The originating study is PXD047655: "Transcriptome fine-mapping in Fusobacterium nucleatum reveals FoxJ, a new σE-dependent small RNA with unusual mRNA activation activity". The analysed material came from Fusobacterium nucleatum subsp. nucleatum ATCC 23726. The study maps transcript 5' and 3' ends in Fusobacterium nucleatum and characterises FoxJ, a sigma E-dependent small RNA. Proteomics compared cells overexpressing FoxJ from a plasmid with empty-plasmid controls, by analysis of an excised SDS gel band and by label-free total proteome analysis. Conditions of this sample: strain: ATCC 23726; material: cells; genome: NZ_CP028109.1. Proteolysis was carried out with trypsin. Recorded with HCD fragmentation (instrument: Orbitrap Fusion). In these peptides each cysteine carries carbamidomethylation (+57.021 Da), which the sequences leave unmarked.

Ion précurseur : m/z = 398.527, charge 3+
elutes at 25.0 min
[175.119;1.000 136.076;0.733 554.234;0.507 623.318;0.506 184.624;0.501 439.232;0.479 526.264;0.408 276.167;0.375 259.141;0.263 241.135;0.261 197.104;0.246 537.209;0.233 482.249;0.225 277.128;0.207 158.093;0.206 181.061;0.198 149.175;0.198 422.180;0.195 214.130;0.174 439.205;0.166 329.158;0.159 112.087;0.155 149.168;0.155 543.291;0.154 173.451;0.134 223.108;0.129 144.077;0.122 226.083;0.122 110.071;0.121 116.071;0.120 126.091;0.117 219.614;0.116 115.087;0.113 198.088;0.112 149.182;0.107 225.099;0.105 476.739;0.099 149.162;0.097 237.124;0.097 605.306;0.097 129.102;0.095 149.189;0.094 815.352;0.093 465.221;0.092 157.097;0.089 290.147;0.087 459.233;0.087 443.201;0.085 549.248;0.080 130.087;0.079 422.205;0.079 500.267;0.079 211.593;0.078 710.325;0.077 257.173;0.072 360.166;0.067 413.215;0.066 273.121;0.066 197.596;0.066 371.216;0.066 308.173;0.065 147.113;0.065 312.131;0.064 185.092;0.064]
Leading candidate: QNGRDPSYTR (firm)
Mods: none
Formula: C48H76N18O18
Monoisotopic mass: 1192.5585 Da
Matched intensity: 54%
Bonds covered: 5 of 9
Protein: Outer membrane protein, OMP85 family (HMPREF0397_1768, D5REY3)
Protein positions: 640-649
Taxon: Fusobacterium nucleatum
Observed mass: 1192.559 Da
Residues the ladder does not order: Q1-D5
Interpreted peaks:
[175.119;1.000[y1+] 136.076;0.733[immonium Y] 554.234;0.507[b5-NH3+] 623.318;0.506[y5+] 184.624;0.501[unassigned] 439.232;0.479[y3+] 526.264;0.408[y4+] 276.167;0.375[y2+] 259.141;0.263[y2-NH3+] 241.135;0.261[unassigned] 197.104;0.246[unassigned] 537.209;0.233[unassigned] 482.249;0.225[unassigned] 277.128;0.207[b5-H2O++] 158.093;0.206[y1-NH3+] 181.061;0.198[unassigned] 149.175;0.198[unassigned] 422.180;0.195[unassigned] 214.130;0.174[GR internal] 439.205;0.166[b4-NH3+] 329.158;0.159[GRD internal] 112.087;0.155[immonium R-NH3] 149.168;0.155[unassigned] 543.291;0.154[unassigned] 173.451;0.134[unassigned] 223.108;0.129[unassigned] 144.077;0.122[unassigned] 226.083;0.122[b2-NH3+] 110.071;0.121[unassigned] 116.071;0.120[unassigned] 126.091;0.117[unassigned] 219.614;0.116[b4-H2O++] 115.087;0.113[unassigned] 198.088;0.112[unassigned] 149.182;0.107[unassigned] 225.099;0.105[b2-H2O+] 476.739;0.099[unassigned] 149.162;0.097[unassigned] 237.124;0.097[unassigned] 605.306;0.097[y5-H2O+] 129.102;0.095[unassigned] 149.189;0.094[unassigned] 815.352;0.093[unassigned] 465.221;0.092[unassigned] 157.097;0.089[PS-CO internal] 290.147;0.087[unassigned] 459.233;0.087[unassigned] 443.201;0.085[NGRD internal] 549.248;0.080[unassigned] 130.087;0.079[unassigned] 422.205;0.079[y3-NH3+] 500.267;0.079[unassigned] 211.593;0.078[unassigned] 710.325;0.077[unassigned] 257.173;0.072[unassigned] 360.166;0.067[unassigned] 413.215;0.066[unassigned] 273.121;0.066[unassigned] 197.596;0.066[unassigned] 371.216;0.066[unassigned] 308.173;0.065[unassigned] 147.113;0.065[unassigned] 312.131;0.064[unassigned] 185.092;0.064[PS internal]]